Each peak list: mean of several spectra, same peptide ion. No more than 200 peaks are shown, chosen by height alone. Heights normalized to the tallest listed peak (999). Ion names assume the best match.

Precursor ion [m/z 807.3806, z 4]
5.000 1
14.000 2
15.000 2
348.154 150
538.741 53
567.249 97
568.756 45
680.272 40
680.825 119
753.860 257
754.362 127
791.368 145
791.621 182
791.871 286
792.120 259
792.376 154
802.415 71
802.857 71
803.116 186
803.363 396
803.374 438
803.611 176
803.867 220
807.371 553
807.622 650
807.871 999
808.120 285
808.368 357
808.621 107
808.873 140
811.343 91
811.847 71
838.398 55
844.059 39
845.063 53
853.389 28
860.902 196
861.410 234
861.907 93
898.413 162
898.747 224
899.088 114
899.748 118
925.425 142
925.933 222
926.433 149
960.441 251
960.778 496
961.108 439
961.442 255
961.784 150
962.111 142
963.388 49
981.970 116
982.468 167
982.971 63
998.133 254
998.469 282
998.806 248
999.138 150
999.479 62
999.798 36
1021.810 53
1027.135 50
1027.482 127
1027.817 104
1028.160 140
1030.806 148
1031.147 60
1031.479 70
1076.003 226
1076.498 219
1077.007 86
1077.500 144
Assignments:
m/z 348.154: b3
m/z 538.741: b8++
m/z 567.249: b9++
m/z 791.368: precursor-CH4SO++++
m/z 791.621: precursor-CH4SO++++ isotope
m/z 791.871: precursor-CH4SO++++ 2nd isotope
m/z 792.120: precursor-CH4SO++++ 3rd isotope
m/z 802.857: precursor-H2O++++
m/z 803.116: precursor-NH3++++
m/z 803.363: precursor-NH3++++ isotope
m/z 803.374: precursor-NH3++++ isotope
m/z 803.611: precursor-NH3++++ 2nd isotope
m/z 803.867: precursor-NH3++++ 3rd isotope
m/z 807.371: precursor++++
m/z 807.622: precursor++++ isotope
m/z 807.871: precursor++++ 2nd isotope
m/z 808.120: precursor++++ 3rd isotope
m/z 811.343: b13++
m/z 811.847: b13++ isotope
m/z 844.059: y21+++
m/z 898.413: b22+++
m/z 898.747: b22+++ isotope
m/z 899.088: b22+++ 2nd isotope
m/z 925.425: y15++
m/z 925.933: y15++ isotope
m/z 926.433: y15++ 2nd isotope
m/z 960.441: y23+++
m/z 960.778: y23+++ isotope
m/z 961.108: y23+++ 2nd isotope
m/z 961.442: y23+++ 3rd isotope
m/z 963.388: b7
m/z 981.970: y16++
m/z 982.468: y16++ isotope
m/z 982.971: y16++ 2nd isotope
m/z 998.133: y24+++
m/z 998.469: y24+++ isotope
m/z 998.806: y24+++ 2nd isotope
m/z 999.138: y24+++ 3rd isotope
m/z 1027.135: y25+++
m/z 1027.482: y25+++ isotope
m/z 1027.817: y25+++ 2nd isotope
m/z 1028.160: y25+++ 3rd isotope
m/z 1076.003: y18++
m/z 1076.498: y18++ isotope
m/z 1077.007: y18++ 2nd isotope
m/z 1077.500: y18++ 3rd isotope
Leading candidate: M[Oxidation]SLWYEHLGMLEDVFQRPESVEC[Carbamidomethyl]VQK
P(correct): 95%
PTMs: oxidation on M1 and carbamidomethylation on C23
Theoretical neutral mass: 3225.4933 Da
Bond coverage: 11 of 25
From protein: Phospholipase D alpha 1 (PLD1, Q43270)
Residues: 719-744
Taxon: Zea mays
Residues whose order the peaks leave open: W4-Y5, E6-H7, E12-D13, V14-E22, C23-K26

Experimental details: Species: Zea mays. Note that fragmentation was by CID.